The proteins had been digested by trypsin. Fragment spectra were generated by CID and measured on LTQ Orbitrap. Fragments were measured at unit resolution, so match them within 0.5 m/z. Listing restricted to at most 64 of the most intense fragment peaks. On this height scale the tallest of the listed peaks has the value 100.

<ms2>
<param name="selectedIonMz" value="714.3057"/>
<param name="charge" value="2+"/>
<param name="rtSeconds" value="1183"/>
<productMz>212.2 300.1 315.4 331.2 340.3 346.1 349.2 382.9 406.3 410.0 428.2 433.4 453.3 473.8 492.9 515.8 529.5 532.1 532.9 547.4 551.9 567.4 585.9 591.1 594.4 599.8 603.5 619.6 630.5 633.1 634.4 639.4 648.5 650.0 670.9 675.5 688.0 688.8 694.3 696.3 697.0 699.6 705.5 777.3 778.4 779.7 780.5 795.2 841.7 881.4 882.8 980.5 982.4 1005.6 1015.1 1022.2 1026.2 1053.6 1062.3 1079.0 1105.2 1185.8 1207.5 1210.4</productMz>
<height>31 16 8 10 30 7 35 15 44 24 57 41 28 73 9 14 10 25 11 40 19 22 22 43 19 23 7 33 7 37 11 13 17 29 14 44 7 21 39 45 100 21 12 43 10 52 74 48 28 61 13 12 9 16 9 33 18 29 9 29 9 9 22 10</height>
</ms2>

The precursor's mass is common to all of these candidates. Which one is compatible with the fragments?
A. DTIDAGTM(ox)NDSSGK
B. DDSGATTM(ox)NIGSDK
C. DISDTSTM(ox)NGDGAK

Answer: B
Compare the matched b and y ions: 3 for A, 12 for B and 4 for C.

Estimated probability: 99%
Fragment annotation: 300.1 is b3-H2O+, 331.2 is y3-H2O+, 349.2 is y3+, 406.3 is y4+, 428.2 is b5-H2O+, 547.4 is b6+, 630.5 is b7-H2O+, 633.1 is y6+, 705.5 is p-H2O++, 777.3 is b8-H2O+, 778.4 is b8-H2O+ M+1, 780.5 is y7+, 795.2 is b8+, 881.4 is y8+, 982.4 is y9+, 1022.2 is b10+, 1053.6 is y10+, 1062.3 is b11-NH3+